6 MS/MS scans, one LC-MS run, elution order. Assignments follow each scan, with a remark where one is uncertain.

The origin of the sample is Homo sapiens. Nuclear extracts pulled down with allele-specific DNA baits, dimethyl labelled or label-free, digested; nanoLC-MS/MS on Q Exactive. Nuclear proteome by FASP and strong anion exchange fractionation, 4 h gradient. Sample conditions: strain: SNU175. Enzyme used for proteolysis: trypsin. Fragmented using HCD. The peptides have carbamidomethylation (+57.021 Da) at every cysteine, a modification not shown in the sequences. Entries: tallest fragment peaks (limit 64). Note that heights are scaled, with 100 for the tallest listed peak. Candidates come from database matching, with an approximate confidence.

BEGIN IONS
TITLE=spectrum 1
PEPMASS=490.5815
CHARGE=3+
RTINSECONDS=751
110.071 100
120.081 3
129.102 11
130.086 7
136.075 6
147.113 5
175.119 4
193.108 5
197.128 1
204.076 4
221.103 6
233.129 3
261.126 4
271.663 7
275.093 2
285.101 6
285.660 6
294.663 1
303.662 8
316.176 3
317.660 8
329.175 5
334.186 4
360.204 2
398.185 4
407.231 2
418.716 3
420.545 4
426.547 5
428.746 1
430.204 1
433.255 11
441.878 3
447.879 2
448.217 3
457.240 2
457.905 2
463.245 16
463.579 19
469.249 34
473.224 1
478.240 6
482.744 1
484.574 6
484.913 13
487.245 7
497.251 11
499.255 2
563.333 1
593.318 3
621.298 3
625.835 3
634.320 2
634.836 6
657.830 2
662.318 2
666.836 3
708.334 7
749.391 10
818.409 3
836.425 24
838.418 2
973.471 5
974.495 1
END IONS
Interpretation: HM[+15.9949]LVHSGERPYK
Posterior probability: 0.99
Formula: C64H100N20O18S
Calculated mass: 1468.7245 Da
Cleavages seen: 9 of 11
Order not fixed by the main ion series: G7-E8, P10-Y11
Matched peaks:
110.071,immonium H
129.102,y1-H2O
130.086,y1-NH3
136.075,immonium Y
147.113,y1
221.103,b2-CH4SO
233.129,int M[+15.9949]L-CO
261.126,int M[+15.9949]L
285.101,b2
317.660,b5(2+)
334.186,b3-CH4SO
398.185,b3
407.231,y3
418.716,y7(2+)
430.204,int SGER
433.255,b4-CH4SO
469.249,prec-CH4SO(3+)
478.240,y8-H2O(2+)
484.574,prec-H2O(3+)
484.913,prec-NH3(3+)
487.245,y8(2+)
497.251,b4
563.333,y4
593.318,y10(2+)
634.320,b5
634.836,y11-CH4SO(2+)
657.830,y11-H2O(2+)
662.318,b11(2+)
666.836,y11(2+)
749.391,y6
818.409,y7-H2O
836.425,y7
973.471,y8

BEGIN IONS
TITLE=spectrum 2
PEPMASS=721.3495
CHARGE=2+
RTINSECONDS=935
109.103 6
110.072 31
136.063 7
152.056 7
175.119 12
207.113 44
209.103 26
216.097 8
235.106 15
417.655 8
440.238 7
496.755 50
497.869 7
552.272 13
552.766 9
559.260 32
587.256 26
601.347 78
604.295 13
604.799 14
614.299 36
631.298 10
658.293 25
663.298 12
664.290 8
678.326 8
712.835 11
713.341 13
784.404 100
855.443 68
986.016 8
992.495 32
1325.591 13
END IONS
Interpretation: SFSQHAGLSSHQR
Posterior probability: 0.99
Formula: C60H92N22O20
Calculated mass: 1440.6858 Da
Cleavages seen: 7 of 12
Order not fixed by the main ion series: S1-F2, S3-Q4, G7-L8, H11-Q12
Matched peaks:
110.072,immonium H
175.119,y1
207.113,a2
209.103,int HA
216.097,int SQ
235.106,b2
440.238,y3
496.755,y9(2+)
552.272,y10-NH3(2+)
559.260,a5
587.256,b5
604.295,y11(2+)
604.799,y11(2+) iso1
614.299,y5
658.293,b6
712.835,prec-NH3(2+)
713.341,prec-NH3(2+) iso1
784.404,y7
855.443,y8
992.495,y9

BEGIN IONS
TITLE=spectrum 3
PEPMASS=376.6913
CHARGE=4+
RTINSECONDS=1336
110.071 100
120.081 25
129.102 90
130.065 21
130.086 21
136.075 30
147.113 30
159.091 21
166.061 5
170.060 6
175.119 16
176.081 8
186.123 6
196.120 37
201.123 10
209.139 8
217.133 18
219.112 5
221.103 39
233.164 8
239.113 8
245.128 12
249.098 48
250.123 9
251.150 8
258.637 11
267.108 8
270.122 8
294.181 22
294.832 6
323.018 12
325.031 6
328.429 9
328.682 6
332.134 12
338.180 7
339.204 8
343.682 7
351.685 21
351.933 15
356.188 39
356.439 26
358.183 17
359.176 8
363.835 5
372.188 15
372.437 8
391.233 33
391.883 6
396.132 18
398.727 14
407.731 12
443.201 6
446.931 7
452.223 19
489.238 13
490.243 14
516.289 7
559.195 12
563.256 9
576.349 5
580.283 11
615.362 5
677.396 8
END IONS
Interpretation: EHM[+15.9949]YIHTGKPFK
Posterior probability: 0.99
Formula: C69H102N18O18S
Calculated mass: 1502.7340 Da
Cleavages seen: 7 of 11
Order not fixed by the main ion series: E1-H2, M3-I5, G8-K9
Matched peaks:
110.071,immonium H
120.081,immonium F
129.102,y1-H2O
130.086,y1-NH3
136.075,immonium Y
147.113,y1
186.123,int GK
196.120,y3(2+)
217.133,int PF-CO
239.113,a2
245.128,int PF
249.098,b2-H2O
251.150,int IH
267.108,b2
294.181,y2
339.204,y6(2+)
372.188,prec-H2O(4+)
372.437,prec-NH3(4+)
391.233,y3
396.132,b3-H2O
398.727,y7-H2O(2+)
407.731,y7(2+)
559.195,b4-H2O
576.349,y5
677.396,y6

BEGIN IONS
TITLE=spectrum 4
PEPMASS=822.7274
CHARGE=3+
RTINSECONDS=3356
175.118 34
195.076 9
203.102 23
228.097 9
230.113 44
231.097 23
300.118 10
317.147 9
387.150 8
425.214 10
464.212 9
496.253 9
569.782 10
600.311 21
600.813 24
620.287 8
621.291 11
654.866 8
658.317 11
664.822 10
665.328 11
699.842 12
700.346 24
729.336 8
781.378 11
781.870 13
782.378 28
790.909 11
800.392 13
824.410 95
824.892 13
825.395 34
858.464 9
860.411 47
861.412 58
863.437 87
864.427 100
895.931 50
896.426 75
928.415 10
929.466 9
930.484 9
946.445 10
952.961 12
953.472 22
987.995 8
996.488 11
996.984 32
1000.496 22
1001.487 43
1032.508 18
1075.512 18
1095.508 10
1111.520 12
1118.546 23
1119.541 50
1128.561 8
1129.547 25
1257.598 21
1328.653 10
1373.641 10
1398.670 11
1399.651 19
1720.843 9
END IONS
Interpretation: TQSSASLAASYAAQQ[+0.9840]HPQAAASYR
Posterior probability: 0.50
Next best: TQSSASLAASYAAQ[+0.9840]QHPQAAASYR (confidence 0.30); TQSSASLAASYAAQQHPQ[+0.9840]AAASYR (confidence 0.20)
Too few site-determining ions to place the modification firmly.
Matched peaks for the first candidate:
175.118,y1
230.113,b2
300.118,b3-NH3
317.147,b3
387.150,b4-NH3
425.214,y3
496.253,y4
620.287,y11-H2O(2+)
621.291,y6-NH3
658.317,b7-NH3
664.822,y12(2+)
665.328,y12(2+) iso1
700.346,y13(2+)
729.336,b8-NH3
781.870,y14(2+)
800.392,b9-NH3
825.395,y15(2+)
863.437,y8
896.426,y17(2+)
952.961,y18(2+)
996.488,y19(2+)
1000.496,y9
1075.512,y21(2+)
1111.520,y10-H2O
1129.547,y10
1257.598,y11
1328.653,y12
1399.651,y13

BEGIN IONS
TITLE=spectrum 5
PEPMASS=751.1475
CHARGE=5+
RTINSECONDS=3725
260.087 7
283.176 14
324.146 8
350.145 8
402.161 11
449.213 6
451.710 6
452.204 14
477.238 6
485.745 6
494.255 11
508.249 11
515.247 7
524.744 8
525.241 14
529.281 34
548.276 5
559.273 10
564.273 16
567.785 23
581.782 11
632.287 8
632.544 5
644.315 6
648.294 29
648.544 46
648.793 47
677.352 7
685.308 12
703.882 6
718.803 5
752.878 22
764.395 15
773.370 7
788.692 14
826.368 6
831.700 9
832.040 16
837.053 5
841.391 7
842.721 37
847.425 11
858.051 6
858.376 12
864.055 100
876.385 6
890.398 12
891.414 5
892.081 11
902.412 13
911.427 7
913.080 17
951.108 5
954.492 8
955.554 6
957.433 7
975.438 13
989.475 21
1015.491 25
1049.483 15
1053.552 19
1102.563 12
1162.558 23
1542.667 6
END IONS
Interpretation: KEKEEEELFPESERPEMLSEQEHM[+15.9949]SISGSSAR
Posterior probability: 0.90
Formula: C155H247N43O61S2
Calculated mass: 3750.6989 Da
Cleavages seen: 14 of 31
Order not fixed by the main ion series: K1-E5, S12-P15, E16-E22, G28-R32
Matched peaks:
451.710,b7(2+)
477.238,y5
508.249,b8(2+)
524.744,y10(2+)
564.273,y6
581.782,b9(2+)
632.287,y17(3+)
644.315,b5
677.352,y7
764.395,y8
773.370,b6
788.692,y21(3+)
831.700,y22(3+)
832.040,y22(3+) iso1
847.425,y9-CH4SO
864.055,y23(3+)
902.412,b7
911.427,y9
913.080,y24(3+)
1015.491,b8
1162.558,b9

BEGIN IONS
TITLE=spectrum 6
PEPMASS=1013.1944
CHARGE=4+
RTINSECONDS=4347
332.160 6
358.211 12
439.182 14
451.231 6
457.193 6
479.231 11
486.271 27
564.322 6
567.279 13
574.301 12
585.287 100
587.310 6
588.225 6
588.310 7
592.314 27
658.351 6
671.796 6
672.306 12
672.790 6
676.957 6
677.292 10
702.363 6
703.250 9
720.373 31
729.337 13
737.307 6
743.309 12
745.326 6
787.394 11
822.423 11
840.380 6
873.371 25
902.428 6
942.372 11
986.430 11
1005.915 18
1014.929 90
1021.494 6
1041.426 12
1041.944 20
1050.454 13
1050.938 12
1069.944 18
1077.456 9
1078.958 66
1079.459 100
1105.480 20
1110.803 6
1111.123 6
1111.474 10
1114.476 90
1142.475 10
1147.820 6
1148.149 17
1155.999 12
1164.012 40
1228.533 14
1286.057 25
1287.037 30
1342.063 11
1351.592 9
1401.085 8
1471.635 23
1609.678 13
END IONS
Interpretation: FSPFLQTAEDNTQDEVAGAPADHHGPSDEEQGSPPEDK
Posterior probability: 0.90
Formula: C171H249N47O68
Calculated mass: 4048.7471 Da
Cleavages seen: 17 of 37
Order not fixed by the main ion series: F1-P3, T7-E9, D10-Q13, P20-D22, G25-E29, E30-Q31, G32-S33, P34-K38
Matched peaks:
332.160,b3
358.211,int PFL
439.182,int PPED
451.231,a4
479.231,b4
486.271,int PFLQ
564.322,a5
567.279,y5-H2O
574.301,b5-H2O
585.287,y5
592.314,b5
658.351,int PFLQTA
676.957,y19(3+)
677.292,y19(3+) iso1
702.363,b6-H2O
720.373,b6
729.337,y7
840.380,y8-NH3
873.371,y16(2+)
986.430,y9
1005.915,y19-H2O(2+)
1014.929,y19(2+)
1021.494,b9
1041.944,y20-NH3(2+)
1050.454,y20(2+)
1069.944,y21-H2O(2+)
1078.958,y21(2+)
1079.459,y21(2+) iso1
1105.480,y22-H2O(2+)
1110.803,y32(3+)
1114.476,y22(2+)
1164.012,y23(2+)
1228.533,y24(2+)
1286.057,y25(2+)
1471.635,y14